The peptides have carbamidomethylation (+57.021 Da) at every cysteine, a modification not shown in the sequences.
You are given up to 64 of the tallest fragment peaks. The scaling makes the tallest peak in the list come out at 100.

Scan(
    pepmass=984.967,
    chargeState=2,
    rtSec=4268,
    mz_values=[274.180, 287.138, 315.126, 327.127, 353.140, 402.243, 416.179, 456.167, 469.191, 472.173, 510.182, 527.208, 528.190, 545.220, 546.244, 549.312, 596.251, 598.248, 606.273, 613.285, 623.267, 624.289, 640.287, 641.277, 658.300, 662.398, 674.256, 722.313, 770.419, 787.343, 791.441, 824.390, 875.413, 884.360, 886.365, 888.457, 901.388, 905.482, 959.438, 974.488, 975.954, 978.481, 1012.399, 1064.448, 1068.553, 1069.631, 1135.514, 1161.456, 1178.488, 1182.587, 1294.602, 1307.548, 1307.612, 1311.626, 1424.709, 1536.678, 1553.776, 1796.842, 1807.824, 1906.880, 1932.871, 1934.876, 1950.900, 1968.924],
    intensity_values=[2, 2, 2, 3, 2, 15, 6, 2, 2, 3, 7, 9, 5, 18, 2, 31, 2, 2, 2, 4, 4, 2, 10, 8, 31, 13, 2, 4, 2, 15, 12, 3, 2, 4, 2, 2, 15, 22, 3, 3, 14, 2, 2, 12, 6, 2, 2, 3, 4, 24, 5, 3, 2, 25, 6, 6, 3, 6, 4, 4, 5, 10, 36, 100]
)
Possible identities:
1) TANEEIENYNEIFQVR - 0.99
Monoisotopic mass: 1967.9225 Da
Intensity explained: 76%
Backbone bonds with an ion: 12 of 15
Observed mass: 1967.919 Da
Ions assigned:
1968.92,p
549.31,y(4)
658.30,b(6)
1311.63,y(10)
1182.59,y(9)
905.48,y(7)
545.22,b(5)
901.39,b(8)
402.24,y(3)
787.34,b(7)
975.95,p-H2O(2+)
662.40,y(5)
1064.45,b(9)
791.44,y(6)
640.29,b(6)-H2O
527.21,b(5)-H2O
641.28,b(6)-NH3
416.18,b(4)
1424.71,y(11)
1796.84,y(14)
1068.55,y(8)
1294.60,y(10)-NH3
528.19,b(5)-NH3
1178.49,b(10)
884.36,b(8)-NH3
1553.78,y(12)
1307.55,b(11)
1161.46,b(10)-NH3
888.46,y(7)-NH3
287.14,b(3)

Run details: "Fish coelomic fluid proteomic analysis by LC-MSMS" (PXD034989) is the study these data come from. Enzyme used for proteolysis: trypsin. Spectra were acquired on timsTOF Pro.